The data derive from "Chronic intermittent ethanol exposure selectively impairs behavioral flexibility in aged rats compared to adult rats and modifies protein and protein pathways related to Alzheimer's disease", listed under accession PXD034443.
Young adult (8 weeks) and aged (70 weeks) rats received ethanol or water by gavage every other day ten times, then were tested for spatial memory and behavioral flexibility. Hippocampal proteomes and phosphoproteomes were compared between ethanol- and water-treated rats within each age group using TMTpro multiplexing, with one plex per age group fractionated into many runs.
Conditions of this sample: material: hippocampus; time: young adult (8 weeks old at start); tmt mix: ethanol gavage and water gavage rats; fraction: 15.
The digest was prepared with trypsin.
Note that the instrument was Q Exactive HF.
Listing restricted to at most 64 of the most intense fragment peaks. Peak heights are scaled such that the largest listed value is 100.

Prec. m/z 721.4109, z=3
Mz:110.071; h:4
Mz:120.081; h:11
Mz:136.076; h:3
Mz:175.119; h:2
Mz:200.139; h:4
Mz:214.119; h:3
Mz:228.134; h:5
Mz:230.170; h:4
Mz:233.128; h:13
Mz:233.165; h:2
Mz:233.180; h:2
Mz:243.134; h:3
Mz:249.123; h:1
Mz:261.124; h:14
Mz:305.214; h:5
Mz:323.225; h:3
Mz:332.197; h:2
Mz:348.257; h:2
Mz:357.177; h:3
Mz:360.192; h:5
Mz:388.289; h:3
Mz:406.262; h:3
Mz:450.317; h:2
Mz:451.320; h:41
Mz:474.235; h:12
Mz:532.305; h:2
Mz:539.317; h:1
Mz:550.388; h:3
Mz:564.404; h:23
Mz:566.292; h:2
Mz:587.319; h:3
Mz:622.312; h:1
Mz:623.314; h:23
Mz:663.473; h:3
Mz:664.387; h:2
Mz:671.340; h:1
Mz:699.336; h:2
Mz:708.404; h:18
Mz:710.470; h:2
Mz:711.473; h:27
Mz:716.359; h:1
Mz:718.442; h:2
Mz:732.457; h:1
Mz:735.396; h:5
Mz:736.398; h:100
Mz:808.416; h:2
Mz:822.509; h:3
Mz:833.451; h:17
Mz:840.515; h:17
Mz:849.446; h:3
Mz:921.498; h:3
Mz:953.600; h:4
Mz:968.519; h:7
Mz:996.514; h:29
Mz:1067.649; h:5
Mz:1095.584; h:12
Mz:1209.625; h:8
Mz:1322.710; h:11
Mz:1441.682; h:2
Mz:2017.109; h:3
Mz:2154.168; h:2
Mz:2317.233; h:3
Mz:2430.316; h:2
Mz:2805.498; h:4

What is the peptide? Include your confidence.
[TMTpro]-TC[Carbamidomethyl]GLPYVNLEFLK[TMTpro] [very strong, 99%]

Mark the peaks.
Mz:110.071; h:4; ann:?
Mz:120.081; h:11; ann:immonium F
Mz:136.076; h:3; ann:immonium Y
Mz:175.119; h:2; ann:?
Mz:200.139; h:4; ann:NL-CO internal
Mz:214.119; h:3; ann:VN internal
Mz:228.134; h:5; ann:NL internal
Mz:230.170; h:4; ann:?
Mz:233.128; h:13; ann:PY-CO internal
Mz:233.165; h:2; ann:?
Mz:233.180; h:2; ann:?
Mz:243.134; h:3; ann:LE internal
Mz:249.123; h:1; ann:?
Mz:261.124; h:14; ann:PY internal
Mz:305.214; h:5; ann:intact tag
Mz:323.225; h:3; ann:?
Mz:332.197; h:2; ann:?
Mz:348.257; h:2; ann:?
Mz:357.177; h:3; ann:NLE internal
Mz:360.192; h:5; ann:PYV internal
Mz:388.289; h:3; ann:?
Mz:406.262; h:3; ann:b(1)+
Mz:450.317; h:2; ann:?
Mz:451.320; h:41; ann:y(1)+
Mz:474.235; h:12; ann:PYVN internal
Mz:532.305; h:2; ann:?
Mz:539.317; h:1; ann:?
Mz:550.388; h:3; ann:?
Mz:564.404; h:23; ann:y(2)+
Mz:566.292; h:2; ann:b(2)+
Mz:587.319; h:3; ann:PYVNL internal
Mz:622.312; h:1; ann:?
Mz:623.314; h:23; ann:b(3)+
Mz:663.473; h:3; ann:?
Mz:664.387; h:2; ann:?
Mz:671.340; h:1; ann:?
Mz:699.336; h:2; ann:?
Mz:708.404; h:18; ann:a(4)+
Mz:710.470; h:2; ann:?
Mz:711.473; h:27; ann:y(3)+
Mz:716.359; h:1; ann:PYVNLE internal
Mz:718.442; h:2; ann:?
Mz:732.457; h:1; ann:?
Mz:735.396; h:5; ann:?
Mz:736.398; h:100; ann:b(4)+
Mz:808.416; h:2; ann:?
Mz:822.509; h:3; ann:y(4)-H2O+
Mz:833.451; h:17; ann:b(5)+
Mz:840.515; h:17; ann:y(4)+
Mz:849.446; h:3; ann:?
Mz:921.498; h:3; ann:?
Mz:953.600; h:4; ann:y(5)+
Mz:968.519; h:7; ann:a(6)+
Mz:996.514; h:29; ann:b(6)+
Mz:1067.649; h:5; ann:y(6)+
Mz:1095.584; h:12; ann:b(7)+
Mz:1209.625; h:8; ann:b(8)+
Mz:1322.710; h:11; ann:b(9)+
Mz:1441.682; h:2; ann:?
Mz:2017.109; h:3; ann:?
Mz:2154.168; h:2; ann:?
Mz:2317.233; h:3; ann:?
Mz:2430.316; h:2; ann:?
Mz:2805.498; h:4; ann:?